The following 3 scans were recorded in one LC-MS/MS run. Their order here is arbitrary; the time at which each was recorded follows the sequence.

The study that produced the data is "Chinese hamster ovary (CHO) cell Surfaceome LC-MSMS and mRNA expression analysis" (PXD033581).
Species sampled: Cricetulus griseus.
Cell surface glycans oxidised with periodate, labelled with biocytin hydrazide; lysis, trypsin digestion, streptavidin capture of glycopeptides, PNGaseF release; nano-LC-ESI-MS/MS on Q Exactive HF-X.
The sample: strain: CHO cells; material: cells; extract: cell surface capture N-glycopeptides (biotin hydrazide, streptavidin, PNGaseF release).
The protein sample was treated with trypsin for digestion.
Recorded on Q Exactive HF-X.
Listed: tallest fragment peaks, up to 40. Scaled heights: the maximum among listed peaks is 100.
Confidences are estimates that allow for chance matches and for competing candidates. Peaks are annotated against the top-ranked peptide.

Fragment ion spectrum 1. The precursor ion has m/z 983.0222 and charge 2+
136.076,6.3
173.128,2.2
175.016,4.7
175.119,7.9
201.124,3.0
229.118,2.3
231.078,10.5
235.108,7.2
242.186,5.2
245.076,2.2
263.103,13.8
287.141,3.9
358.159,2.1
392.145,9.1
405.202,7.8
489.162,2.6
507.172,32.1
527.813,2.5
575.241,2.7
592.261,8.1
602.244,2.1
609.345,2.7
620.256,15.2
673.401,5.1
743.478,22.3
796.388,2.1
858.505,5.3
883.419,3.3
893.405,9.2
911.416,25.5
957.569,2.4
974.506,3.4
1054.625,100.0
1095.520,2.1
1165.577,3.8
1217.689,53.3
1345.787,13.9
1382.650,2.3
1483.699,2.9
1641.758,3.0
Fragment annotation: 175.119 (y1), 743.478 (y7), 858.505 (y8), 957.569 (y9), 1054.625 (y10), 527.813 (y10(2+)), 1217.689 (y11), 609.345 (y11(2+)), 1345.787 (y12), 673.401 (y12(2+)), 263.103 (b2), 392.145 (b3), 507.172 (b4), 620.256 (b5), 911.416 (b7), 489.162 (b4-H2O), 602.244 (b5-H2O), 893.405 (b7-H2O), 235.108 (a2), 592.261 (a5), 883.419 (a7), 974.506 (precursor-NH3(2+)), 173.128 (int. SL-CO), 201.124 (int. SL), 229.118 (int. DL), 242.186 (int. LK), 245.076 (int. ED), 358.159 (int. EDL), 136.076 (immonium Y)
Putative peptide: DFEDLKYPVN(+0.98)GSLVIVR
Estimated probability: 0.99
Runners-up: -
Recorded at 71.8 min

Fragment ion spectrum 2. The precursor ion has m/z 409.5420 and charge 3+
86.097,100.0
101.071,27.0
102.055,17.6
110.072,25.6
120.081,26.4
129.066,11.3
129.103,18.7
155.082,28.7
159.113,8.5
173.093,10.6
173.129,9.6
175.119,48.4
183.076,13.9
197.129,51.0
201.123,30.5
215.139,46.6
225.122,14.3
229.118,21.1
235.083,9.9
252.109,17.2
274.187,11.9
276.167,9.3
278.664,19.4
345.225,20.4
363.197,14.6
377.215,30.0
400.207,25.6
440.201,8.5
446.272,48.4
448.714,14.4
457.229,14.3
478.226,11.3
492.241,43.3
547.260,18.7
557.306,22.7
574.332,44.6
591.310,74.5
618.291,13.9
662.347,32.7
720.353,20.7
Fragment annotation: 175.119 (y1), 276.167 (y2), 377.215 (y3), 492.241 (y4), 591.310 (y5), 662.347 (y6), 400.207 (y7(2+)), 457.229 (y8(2+)), 448.714 (y8-NH3(2+)), 183.076 (b2-H2O), 547.260 (b5-H2O), 102.055 (a1), 173.093 (a2), 252.109 (int. NH), 86.097 (immonium L/I), 110.072 (immonium H)
Putative peptide: EALNHAVN(+0.98)TTR
Estimated probability: 0.99
Runners-up: -
Recorded at 28.4 min

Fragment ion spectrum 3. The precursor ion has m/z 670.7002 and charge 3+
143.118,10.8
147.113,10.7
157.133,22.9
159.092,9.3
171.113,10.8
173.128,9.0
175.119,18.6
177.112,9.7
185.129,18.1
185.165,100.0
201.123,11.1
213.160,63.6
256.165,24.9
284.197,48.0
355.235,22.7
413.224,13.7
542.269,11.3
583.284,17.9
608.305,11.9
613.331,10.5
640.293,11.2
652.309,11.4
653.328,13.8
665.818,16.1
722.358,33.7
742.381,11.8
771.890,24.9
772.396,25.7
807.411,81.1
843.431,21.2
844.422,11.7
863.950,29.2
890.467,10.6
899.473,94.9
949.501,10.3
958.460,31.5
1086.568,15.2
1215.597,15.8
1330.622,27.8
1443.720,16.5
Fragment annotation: 175.119 (y1), 413.224 (y3), 542.269 (y4), 742.381 (y6), 843.431 (y7), 958.460 (y8), 1086.568 (y9), 1215.597 (y10), 608.305 (y10(2+)), 1330.622 (y11), 665.818 (y11(2+)), 1443.720 (y12), 722.358 (y12(2+)), 771.890 (y13(2+)), 807.411 (y14(2+)), 863.950 (y15(2+)), 899.473 (y16(2+)), 213.160 (b2), 284.197 (b3), 890.467 (y16-H2O(2+)), 185.165 (a2), 143.118 (int. VA-CO), 157.133 (int. AI-CO), 171.113 (int. VA), 173.128 (int. SL-CO), 185.129 (int. AI), 201.123 (int. SL), 256.165 (int. AIA), 355.235 (int. VAIA), 772.396 (y13(2+) 13C)
Putative peptide: LVAIAVIDEKN(+0.98)TSLEHTR
Estimated probability: 0.98
Runners-up: -
Recorded at 66.2 min